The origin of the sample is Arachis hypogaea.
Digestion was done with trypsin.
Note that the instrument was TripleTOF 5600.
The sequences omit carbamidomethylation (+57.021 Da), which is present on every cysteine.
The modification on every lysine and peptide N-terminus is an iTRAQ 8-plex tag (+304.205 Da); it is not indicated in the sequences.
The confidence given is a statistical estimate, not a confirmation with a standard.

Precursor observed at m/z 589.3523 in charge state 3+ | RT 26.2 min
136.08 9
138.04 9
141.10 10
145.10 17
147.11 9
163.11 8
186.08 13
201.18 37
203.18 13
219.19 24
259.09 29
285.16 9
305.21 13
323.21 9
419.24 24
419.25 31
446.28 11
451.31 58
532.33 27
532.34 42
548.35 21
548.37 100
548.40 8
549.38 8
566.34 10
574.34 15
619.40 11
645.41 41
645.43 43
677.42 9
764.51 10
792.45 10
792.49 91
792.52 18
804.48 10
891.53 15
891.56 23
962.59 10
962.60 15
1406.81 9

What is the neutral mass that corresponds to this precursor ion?
First m/z − 1.00728, then × 3: 1765.035 Da.

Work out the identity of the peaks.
[(451.31, "y1"), (548.37, "y2"), (619.40, "y3"), (804.48, "y5"), (419.25, "b1"), (532.34, "b2"), (645.43, "b3"), (792.49, "b4"), (891.56, "b5"), (962.60, "b6"), (186.08, "internal AN"), (305.21, "whole tag"), (549.38, "y2 13C")]

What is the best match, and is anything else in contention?
NLLFVANAAPK
Posterior probability: 99%
Lower-ranked matches: none close

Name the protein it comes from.
ER membrane protein complex subunit 1 (Ahy_A10g048168, A0A445B4I2), residues 708 to 718; the same sequence is also encoded elsewhere (other genes: 1).

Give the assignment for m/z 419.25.
The ion b1 accounts for m/z 419.25: the first residue (N), charge 1+.